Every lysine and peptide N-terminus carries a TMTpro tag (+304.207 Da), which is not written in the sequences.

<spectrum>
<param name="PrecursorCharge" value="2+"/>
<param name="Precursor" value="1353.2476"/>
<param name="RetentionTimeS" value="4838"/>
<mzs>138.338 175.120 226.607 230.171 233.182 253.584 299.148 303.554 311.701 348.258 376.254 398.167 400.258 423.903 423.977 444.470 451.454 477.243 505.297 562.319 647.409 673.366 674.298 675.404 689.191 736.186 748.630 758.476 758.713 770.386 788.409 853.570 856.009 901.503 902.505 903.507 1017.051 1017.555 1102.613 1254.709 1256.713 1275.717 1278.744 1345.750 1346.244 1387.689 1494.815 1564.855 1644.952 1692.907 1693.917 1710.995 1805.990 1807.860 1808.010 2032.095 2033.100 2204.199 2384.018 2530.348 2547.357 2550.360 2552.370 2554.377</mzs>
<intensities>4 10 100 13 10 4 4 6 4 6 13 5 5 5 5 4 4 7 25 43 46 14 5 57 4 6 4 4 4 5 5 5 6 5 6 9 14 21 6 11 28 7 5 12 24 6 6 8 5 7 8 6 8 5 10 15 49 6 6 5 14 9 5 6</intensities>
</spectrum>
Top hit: AEGIPELQASEKGNPVNSTR - strong, 90%
PTMs: only the fixed ones
Molecular formula: C103[13C]14H195N29[15N]4O39
Calculated mass: 2704.4641 Da
Matched intensity: 30%
Neutral mass: 2704.481 Da
Fragment ions: 175.120 y1, 477.243 y4, 673.366 y6, 376.254 b1, 505.297 b2, 562.319 b3, 675.404 b4, 901.503 b6, 770.386 y7-NH3, 348.258 a1, 647.409 a4

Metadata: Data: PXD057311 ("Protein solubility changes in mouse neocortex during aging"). Sample: Mus musculus. The proteins underwent trypsin digestion. The spectra come from Orbitrap Exploris 480, and fragmentation was by HCD.